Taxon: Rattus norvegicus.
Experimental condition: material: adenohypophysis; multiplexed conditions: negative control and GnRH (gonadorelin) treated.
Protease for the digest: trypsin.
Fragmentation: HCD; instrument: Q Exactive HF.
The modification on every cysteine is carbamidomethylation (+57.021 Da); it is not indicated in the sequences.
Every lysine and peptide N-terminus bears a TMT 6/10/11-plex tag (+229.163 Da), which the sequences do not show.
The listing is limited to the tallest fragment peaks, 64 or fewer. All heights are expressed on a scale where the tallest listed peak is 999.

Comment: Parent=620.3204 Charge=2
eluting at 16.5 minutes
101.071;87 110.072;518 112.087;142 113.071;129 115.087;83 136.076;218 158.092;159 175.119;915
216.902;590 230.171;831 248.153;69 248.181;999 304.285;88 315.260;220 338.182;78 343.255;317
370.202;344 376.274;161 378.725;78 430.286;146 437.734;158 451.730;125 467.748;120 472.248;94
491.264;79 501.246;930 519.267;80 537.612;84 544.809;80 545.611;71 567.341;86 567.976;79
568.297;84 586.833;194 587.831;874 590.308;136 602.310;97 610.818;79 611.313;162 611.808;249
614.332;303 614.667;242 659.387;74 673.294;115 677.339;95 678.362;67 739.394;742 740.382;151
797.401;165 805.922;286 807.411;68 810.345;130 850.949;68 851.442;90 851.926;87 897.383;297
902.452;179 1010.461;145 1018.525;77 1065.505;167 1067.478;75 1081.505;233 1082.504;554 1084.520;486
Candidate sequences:
1) LSHGDYYR (99%)
Chemical formula: C53[13C]4H83N14[15N]O16
Mass error: +1.3 ppm
Intensity explained: 47%
Bonds covered: 6 of 7
Precursor neutral mass: 1238.626 Da
What each peak is: imm(H) at 110.072; imm(R-17) at 112.087; imm(Y) at 136.076; y1-17 at 158.092; y1 at 175.119; whole tag at 230.171; a1 at 315.260; y2 at 338.182; b1 at 343.255; b5(2+) at 370.202; b2 at 430.286; b6(2+) at 451.730; y3 at 501.246; b3 at 567.341; precursor-18(2+) at 611.313; precursor-17(2+) at 611.808; y5 at 673.294; b5 at 739.394; y6 at 810.345; y7 at 897.383; b6 at 902.452; b7 at 1065.505